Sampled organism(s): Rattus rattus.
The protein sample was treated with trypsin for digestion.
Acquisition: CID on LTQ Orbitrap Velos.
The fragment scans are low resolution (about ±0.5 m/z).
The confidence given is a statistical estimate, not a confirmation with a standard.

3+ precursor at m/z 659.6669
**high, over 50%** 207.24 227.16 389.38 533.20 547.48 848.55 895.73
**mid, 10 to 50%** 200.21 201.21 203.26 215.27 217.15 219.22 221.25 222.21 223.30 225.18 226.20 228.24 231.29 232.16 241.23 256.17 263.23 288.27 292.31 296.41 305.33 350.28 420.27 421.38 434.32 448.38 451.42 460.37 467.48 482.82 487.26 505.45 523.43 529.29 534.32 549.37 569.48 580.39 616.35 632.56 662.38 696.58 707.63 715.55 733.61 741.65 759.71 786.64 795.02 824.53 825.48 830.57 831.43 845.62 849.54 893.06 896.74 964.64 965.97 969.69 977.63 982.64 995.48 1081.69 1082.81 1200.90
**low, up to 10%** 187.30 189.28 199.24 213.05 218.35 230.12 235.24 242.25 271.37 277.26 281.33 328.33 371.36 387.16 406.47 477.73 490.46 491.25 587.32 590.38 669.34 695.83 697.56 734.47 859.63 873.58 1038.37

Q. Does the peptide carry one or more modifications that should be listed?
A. Yes. Reportable: an iTRAQ 8-plex tag on the N-terminus.

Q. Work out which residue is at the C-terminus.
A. Arginine, i.e. R.

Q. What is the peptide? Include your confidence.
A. (itraq8)-DLYQASFDADSATLR (prob. 0.99)

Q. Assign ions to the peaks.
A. 271.37 y2-NH3, 288.27 y2, 371.36 y3-H2O, 389.38 y3, 420.27 b1, 460.37 y4, 505.45 a2, 547.48 y5, 662.38 y6, 696.58 b3, 697.56 b3 isotope, 733.61 y7, 734.47 y7 isotope, 759.71 b11++, 795.02 b12++, 824.53 b4, 845.62 b13++, 848.55 y8, 849.54 y8 isotope, 895.73 b5, 896.74 b5 isotope, 964.64 b6-H2O, 982.64 b6, 995.48 y9

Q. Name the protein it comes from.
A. Integrator complex subunit 7 (Ints7, A0ABK0LTG8, Rattus norvegicus), residues 695 to 709.